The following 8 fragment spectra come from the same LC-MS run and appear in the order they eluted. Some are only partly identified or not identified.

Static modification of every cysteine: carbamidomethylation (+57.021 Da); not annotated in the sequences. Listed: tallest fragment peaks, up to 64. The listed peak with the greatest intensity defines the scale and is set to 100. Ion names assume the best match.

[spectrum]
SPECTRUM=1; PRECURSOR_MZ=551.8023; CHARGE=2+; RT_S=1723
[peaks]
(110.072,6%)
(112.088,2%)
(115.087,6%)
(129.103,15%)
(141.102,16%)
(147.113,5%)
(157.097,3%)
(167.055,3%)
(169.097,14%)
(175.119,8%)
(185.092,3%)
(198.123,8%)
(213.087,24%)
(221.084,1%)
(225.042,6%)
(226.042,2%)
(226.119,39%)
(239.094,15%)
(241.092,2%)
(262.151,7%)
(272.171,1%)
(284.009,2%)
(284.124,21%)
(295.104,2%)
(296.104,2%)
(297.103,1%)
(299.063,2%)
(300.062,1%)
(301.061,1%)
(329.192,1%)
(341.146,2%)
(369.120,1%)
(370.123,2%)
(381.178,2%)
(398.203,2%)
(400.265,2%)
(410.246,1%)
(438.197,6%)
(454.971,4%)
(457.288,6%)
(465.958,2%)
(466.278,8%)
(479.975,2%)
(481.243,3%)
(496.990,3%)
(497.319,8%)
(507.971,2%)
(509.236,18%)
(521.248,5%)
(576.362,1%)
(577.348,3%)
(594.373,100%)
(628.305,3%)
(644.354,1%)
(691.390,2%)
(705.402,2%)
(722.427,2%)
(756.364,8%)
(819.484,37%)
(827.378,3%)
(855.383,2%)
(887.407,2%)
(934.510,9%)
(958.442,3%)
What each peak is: {"y1 +K": 147.113, "y3 +PR": 400.265, "y4 +P": 497.319, "y5 +P": 594.373, "y6 +Q": 722.427, "y7 +P": 819.484, "y7^2+": 410.246, "y8 +D": 934.510, "b2 +AP": 169.097, "b3 +D": 284.124, "b4 +P": 381.178, "b5 +Q": 509.236, "y1-18": 129.103, "y5-17": 577.348, "y6-17": 705.402, "a2": 141.102, "a5": 481.243, "internal PD-28": 185.092, "internal PQ-28": 198.123, "internal PD": 213.087, "internal PQ": 226.119, "internal DPQ": 341.146, "internal PDPQ": 438.197, "imm R-17": 112.088}
Call: APDPQPPPRK
Reliability: very high, 99%
Other contenders: none
Molecular formula: C49H79N15O14; Mass error: -2.8 ppm

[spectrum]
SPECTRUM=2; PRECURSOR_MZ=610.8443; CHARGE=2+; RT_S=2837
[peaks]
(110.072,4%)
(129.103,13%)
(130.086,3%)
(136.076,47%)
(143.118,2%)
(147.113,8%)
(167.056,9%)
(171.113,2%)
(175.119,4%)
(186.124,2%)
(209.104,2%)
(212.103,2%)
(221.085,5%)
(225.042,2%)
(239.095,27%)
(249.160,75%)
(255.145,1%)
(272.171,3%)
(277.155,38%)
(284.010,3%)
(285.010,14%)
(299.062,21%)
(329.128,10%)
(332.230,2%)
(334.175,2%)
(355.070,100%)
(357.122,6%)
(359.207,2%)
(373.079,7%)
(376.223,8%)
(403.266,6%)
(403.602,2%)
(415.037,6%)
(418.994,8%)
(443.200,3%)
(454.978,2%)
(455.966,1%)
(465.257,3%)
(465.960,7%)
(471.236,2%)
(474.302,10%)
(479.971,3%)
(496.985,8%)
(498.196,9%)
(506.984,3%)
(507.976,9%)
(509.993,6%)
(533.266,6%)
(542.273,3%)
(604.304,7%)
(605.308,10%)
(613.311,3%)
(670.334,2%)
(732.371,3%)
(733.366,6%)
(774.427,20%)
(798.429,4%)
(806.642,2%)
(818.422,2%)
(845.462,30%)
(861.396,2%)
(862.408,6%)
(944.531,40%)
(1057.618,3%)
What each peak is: {"y1 +K": 147.113, "y3 +GK": 332.230, "y4 +A": 403.266, "y5 +A": 474.302, "y7 +YH": 774.427, "y8 +A": 845.462, "y9 +V": 944.531, "y10 +I": 1057.618, "b2 +YI": 277.155, "b3 +V": 376.223, "b7": 818.422, "y1-18": 129.103, "y1-17": 130.086, "a2": 249.160, "internal VA-28": 143.118, "internal VA": 171.113, "internal GK": 186.124, "internal HA": 209.104, "internal VAY": 334.175, "internal VAYH": 471.236, "imm H": 110.072, "imm Y": 136.076}
Call: YIVAYHAAGKK
Reliability: very high, 99%
Other contenders: none
Molecular formula: C58H89N15O14; Mass error: +2.2 ppm

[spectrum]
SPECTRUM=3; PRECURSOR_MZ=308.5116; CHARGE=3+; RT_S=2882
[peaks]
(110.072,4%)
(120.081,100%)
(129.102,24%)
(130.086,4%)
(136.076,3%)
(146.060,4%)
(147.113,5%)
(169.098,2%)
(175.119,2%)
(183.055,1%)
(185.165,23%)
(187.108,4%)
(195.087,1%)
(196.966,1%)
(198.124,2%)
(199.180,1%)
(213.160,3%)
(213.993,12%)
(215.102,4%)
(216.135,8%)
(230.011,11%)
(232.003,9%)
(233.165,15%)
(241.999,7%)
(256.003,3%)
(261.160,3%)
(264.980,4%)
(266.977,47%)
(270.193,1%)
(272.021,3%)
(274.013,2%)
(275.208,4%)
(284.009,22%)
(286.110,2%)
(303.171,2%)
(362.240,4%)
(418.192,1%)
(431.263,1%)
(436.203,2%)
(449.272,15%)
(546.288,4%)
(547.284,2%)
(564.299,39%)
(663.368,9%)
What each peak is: {"y1 +K": 147.113, "y2 +K": 275.208, "y3 +S": 362.240, "y4 +S": 449.272, "y5 +D": 564.299, "y6 +V": 663.368, "b2 +FL": 261.160, "y1-18": 129.102, "y1-17": 130.086, "y4-18": 431.263, "y4-18^2+": 216.135, "y5-18": 546.288, "a2": 233.165, "internal LV-28": 185.165, "internal VD-28": 187.108, "internal LV": 213.160, "internal VD": 215.102, "internal DSSK": 418.192, "imm F": 120.081}
Call: FLVDSSKK
Reliability: very high, 99%
Other contenders: none
Molecular formula: C42H70N10O13; Mass error: +0.6 ppm

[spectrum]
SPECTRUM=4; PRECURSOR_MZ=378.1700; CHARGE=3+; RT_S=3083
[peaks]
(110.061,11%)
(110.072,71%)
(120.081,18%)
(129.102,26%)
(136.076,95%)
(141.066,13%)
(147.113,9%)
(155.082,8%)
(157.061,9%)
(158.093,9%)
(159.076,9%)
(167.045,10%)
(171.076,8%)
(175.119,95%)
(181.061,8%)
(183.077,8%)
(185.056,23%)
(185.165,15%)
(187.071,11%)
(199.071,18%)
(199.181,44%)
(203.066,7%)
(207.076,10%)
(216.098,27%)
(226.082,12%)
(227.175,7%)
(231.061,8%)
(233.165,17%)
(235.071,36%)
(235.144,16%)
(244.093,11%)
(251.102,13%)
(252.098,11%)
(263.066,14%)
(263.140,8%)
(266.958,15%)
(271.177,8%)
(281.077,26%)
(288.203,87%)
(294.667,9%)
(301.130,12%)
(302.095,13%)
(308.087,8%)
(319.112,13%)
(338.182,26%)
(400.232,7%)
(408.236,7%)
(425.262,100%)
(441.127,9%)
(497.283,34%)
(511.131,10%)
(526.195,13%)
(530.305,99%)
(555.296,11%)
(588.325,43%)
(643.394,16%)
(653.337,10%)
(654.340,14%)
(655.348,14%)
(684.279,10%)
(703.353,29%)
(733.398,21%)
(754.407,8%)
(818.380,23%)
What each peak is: {"y1 +R": 175.119, "y2 +L": 288.203, "y3 +H": 425.262, "y4 +Y": 588.325, "y4^2+": 294.667, "y5 +D": 703.353, "y6 +D": 818.380, "b2 +NE": 244.093, "y1-17": 158.093, "y2-17": 271.177, "y3-17": 408.236, "b2-18": 226.082, "a2": 216.098, "internal AD-28": 159.076, "internal AD": 187.071, "internal DD-28": 203.066, "internal DD": 231.061, "internal YH": 301.130, "imm H": 110.072, "imm Y": 136.076}
Call: NEADDYHLR
Reliability: high, 90%
Other contenders: none
Molecular formula: C47H69N15O18; Mass error: -5.6 ppm

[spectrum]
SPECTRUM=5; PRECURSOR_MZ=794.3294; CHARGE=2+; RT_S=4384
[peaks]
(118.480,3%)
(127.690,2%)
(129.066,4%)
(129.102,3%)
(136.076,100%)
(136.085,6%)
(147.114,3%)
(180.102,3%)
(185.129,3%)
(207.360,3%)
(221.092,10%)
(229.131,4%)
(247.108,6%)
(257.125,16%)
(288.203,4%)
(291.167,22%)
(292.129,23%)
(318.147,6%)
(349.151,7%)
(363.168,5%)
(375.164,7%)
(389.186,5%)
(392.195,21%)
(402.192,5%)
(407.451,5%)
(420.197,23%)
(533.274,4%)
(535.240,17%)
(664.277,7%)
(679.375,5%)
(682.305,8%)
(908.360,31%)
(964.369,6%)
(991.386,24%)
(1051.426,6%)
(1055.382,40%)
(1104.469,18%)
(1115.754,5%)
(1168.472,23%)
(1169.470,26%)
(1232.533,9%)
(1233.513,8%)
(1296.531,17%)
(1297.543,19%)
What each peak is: {"y1 +K": 147.114, "y3 +GS": 291.167, "y5 +DE": 535.240, "y6 +E": 664.277, "y8 +DE": 908.360, "y9 +M[Oxidation]": 1055.382, "y10 +L": 1168.472, "y12 +GA": 1296.531, "b2 +GA": 129.066, "b3 +Y": 292.129, "b4 +G": 349.151, "b6 +AL": 533.274, "y1-18": 129.102, "y4-18": 402.192, "y9-64": 991.386, "y10-64": 1104.469, "y12-64": 1232.533, "internal AL": 185.129, "internal YG": 221.092, "internal AYGA": 363.168, "internal GALM[Oxidation]": 389.186, "imm Y": 136.076, "y10 isotope": 1169.470, "y12 isotope": 1297.543}
Call: GAYGALM[Oxidation]DEEDEGSK
Reliability: very high, 99%
Other contenders: none
Molecular formula: C64H98N16O29S; Mass error: +2.3 ppm

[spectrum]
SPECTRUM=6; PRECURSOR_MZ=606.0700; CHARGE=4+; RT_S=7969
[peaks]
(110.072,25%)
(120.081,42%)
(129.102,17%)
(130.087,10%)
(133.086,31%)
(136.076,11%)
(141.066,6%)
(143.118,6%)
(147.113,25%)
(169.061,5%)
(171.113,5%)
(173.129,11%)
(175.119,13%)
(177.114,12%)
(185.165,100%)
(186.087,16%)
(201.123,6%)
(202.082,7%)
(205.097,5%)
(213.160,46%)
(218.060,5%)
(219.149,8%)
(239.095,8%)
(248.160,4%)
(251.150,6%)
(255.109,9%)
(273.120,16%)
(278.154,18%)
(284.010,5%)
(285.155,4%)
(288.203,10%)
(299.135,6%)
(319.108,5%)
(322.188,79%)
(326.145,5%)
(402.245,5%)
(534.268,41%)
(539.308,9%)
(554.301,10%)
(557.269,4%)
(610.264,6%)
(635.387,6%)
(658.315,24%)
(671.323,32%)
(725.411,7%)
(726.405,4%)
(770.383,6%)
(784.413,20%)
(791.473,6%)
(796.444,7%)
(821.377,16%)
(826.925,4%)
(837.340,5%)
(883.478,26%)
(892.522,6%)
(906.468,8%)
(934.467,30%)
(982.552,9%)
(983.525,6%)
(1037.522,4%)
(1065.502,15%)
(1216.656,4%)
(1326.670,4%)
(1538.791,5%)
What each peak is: {"y1 +R": 175.119, "y2 +F": 322.188, "y4 +PD": 534.268, "y5 +H": 671.323, "y6 +I": 784.413, "y7 +V": 883.478, "y8 +V": 982.552, "y14^2+": 826.925, "b2 +IV": 213.160, "b15": 1538.791, "a2": 185.165, "internal VA-28": 143.118, "internal VA": 171.113, "internal AN": 186.087, "internal NS": 202.082, "internal IH": 251.150, "internal ANS-18": 255.109, "internal ANS": 273.120, "internal VAN": 285.155, "imm H": 110.072, "imm F": 120.081}
Call: IVANSANVN[Deamidated]GRENVVVIHPDFR
Reliability: moderate, 70%
Other contenders: IVANSANVNGREN[Deamidated]VVVIHPDFR [very low, 15%]; other [very low, 15%]

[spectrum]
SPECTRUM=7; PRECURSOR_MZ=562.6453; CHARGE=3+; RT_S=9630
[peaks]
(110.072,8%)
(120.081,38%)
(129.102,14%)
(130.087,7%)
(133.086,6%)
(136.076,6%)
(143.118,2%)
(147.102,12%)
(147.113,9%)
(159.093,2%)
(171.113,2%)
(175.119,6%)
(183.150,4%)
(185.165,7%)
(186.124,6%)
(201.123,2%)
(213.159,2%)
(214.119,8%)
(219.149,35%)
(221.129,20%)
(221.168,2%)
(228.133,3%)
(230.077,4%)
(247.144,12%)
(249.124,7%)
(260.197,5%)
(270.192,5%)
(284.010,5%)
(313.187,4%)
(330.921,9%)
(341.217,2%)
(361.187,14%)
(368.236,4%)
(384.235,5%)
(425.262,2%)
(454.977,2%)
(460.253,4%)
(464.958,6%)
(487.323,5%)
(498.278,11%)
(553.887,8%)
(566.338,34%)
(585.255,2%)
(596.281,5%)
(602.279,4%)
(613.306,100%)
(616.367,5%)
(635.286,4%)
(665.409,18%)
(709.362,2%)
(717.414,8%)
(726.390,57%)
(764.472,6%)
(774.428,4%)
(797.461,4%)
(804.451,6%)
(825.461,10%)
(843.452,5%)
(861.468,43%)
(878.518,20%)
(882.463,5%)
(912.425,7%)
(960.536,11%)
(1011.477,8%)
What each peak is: {"y1 +K": 147.113, "y2 +L": 260.197, "y4 +NL": 487.323, "y5 +E": 616.367, "y6 +T": 717.414, "y7 +S": 804.451, "y8 +G": 861.468, "y9 +V": 960.536, "b2 +RL": 270.192, "b3 +N": 384.235, "b4 +N": 498.278, "b5 +D": 613.306, "b6 +L": 726.390, "b7 +V": 825.461, "y1-18": 129.102, "y1-17": 130.087, "y8-18": 843.452, "b5-17": 596.281, "b6-17": 709.362, "a7": 797.461, "internal LV-28": 185.165, "internal LV": 213.159, "internal LN": 228.133, "internal ND": 230.077, "internal NLL": 341.217}
Call: RLNNDLVGSTENLLK
Reliability: very high, 99%
Other contenders: none
Molecular formula: C71H124N22O25; Mass error: +1.9 ppm

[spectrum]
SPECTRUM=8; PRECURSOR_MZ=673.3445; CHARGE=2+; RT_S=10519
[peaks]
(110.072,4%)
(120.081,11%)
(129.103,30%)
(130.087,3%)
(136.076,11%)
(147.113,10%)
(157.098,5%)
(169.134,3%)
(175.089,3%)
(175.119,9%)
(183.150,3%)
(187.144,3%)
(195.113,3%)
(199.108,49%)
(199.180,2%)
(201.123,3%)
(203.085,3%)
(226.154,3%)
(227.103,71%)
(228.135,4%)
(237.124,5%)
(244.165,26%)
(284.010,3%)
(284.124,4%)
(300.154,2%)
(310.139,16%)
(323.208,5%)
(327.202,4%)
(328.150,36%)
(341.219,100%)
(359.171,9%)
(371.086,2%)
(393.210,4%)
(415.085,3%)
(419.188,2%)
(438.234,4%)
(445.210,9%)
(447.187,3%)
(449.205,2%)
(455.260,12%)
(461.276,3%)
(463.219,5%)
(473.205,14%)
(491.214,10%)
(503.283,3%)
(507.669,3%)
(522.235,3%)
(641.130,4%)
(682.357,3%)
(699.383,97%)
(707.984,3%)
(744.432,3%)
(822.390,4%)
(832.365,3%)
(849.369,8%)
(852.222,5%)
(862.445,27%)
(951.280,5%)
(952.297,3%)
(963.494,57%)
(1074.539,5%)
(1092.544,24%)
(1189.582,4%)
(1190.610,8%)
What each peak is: {"y1 +K": 147.113, "y2 +P": 244.165, "y3 +P": 341.219, "y4 +N": 455.260, "y6 +PF": 699.383, "y7 +Y": 862.445, "y8 +T": 963.494, "y9 +E": 1092.544, "y10 +P": 1189.582, "b1 +[Carbamyl]-I": 157.098, "y1-17": 130.087, "y3-18": 323.208, "y4-17": 438.234, "y6-17": 682.357, "y9-18": 1074.539, "a1": 129.103, "a2": 226.154, "internal PP": 195.113, "internal PE-28": 199.108, "internal PE": 227.103, "internal PET-18": 310.139, "internal PET": 328.150, "internal PFN": 359.171, "internal PETY": 491.214, "internal YPFN": 522.235, "imm F": 120.081, "imm Y": 136.076}
Call: [Carbamyl]-IPETYPFNPPK
Reliability: very high, 99%
Other contenders: none
Molecular formula: C64H92N14O18; Mass error: +2.3 ppm

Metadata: The sample was taken from Homo sapiens. Sample details: strain: HEK293T; material: cells; method: Q Exactive, data-dependent MS/MS. Proteolysis was carried out with trypsin. Fragmentation method: HCD.